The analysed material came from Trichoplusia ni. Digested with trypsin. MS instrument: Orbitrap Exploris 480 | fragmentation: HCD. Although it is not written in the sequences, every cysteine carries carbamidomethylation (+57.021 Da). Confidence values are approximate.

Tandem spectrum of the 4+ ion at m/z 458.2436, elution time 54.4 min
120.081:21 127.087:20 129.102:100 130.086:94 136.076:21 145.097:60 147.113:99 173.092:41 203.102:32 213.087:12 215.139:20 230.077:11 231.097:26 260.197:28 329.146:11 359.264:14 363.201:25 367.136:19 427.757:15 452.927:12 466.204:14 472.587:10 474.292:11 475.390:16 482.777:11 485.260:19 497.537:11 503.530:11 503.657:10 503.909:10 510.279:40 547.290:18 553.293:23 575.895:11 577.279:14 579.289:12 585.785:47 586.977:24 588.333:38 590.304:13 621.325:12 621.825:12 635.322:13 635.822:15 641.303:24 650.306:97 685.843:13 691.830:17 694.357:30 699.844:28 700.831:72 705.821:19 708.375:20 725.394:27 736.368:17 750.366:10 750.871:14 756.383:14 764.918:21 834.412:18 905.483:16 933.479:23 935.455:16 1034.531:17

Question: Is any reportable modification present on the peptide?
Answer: No, there is none to report.

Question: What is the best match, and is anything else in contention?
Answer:
1. ATELFRSSNVHNDVLK: firm

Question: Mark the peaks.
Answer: F immonium at 120.081, y1-18 at 129.102, y1-17 at 130.086, a2 at 145.097, y1 at 147.113, b2 at 173.092, y2 at 260.197, internal NDV at 329.146, y3 at 359.264, y6^2 at 363.201, internal HND at 367.136, internal VHND at 466.204, y12^3 at 472.587, y4 at 474.292, y13^3 at 510.279, b10^2 at 553.293, y15^3 at 586.977, y5 at 588.333, b11^2 at 621.825, y12^2 at 708.375, y6 at 725.394, y13^2 at 764.918

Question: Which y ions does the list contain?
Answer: y1, y2, y3, y4, y5, y6, y12, y13 and y15.

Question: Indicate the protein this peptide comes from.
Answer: RalBP1-associated Eps domain-containing protein 1 (LOC113508968, A0A7E5X5G3), residues 34 to 49.